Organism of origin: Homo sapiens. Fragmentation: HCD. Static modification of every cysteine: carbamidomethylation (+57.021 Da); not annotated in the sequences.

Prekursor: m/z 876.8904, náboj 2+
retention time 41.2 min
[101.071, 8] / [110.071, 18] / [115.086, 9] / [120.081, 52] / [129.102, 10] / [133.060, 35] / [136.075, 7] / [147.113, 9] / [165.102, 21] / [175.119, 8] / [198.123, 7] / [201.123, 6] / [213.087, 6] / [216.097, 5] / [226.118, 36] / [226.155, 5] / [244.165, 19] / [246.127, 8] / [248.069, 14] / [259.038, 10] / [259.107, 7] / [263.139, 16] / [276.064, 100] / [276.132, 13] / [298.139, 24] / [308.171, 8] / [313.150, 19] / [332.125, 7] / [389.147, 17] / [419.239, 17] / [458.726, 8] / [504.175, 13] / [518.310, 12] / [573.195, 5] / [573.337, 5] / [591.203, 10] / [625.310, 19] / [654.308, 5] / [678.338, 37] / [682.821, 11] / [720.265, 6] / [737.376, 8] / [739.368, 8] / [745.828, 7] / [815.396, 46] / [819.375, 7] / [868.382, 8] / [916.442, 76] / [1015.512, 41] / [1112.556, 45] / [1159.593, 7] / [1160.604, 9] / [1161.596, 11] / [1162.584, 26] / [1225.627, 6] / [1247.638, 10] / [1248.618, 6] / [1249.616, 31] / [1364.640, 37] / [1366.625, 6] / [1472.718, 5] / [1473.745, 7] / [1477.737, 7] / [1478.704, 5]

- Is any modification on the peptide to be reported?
  None.

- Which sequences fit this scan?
  1. DCIDSFVTHCVRPF (confidence 0.99)

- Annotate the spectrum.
  110.071  immonium H
120.081  immonium F
201.123  internal-VT
248.069  a2
263.139  y2
276.064  b2
389.147  b3
419.239  y3
458.726  y7 2+
504.175  b4
518.310  y4
573.195  b5-H2O
591.203  b5
625.310  y10 2+
678.338  y5
682.821  y11 2+
720.265  b6-H2O
739.368  y12 2+
745.828  b12 2+
815.396  y6
819.375  y13 2+
868.382  parent-NH3 2+
916.442  y7
1015.512  y8
1162.584  y9
1249.616  y10
1364.640  y11

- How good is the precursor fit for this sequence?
  The computed m/z is 876.8953; the error is therefore -5.5 ppm.

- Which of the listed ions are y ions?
  y2, y3, y4, y5, y6, y7, y8, y9, y10, y11, y12 and y13.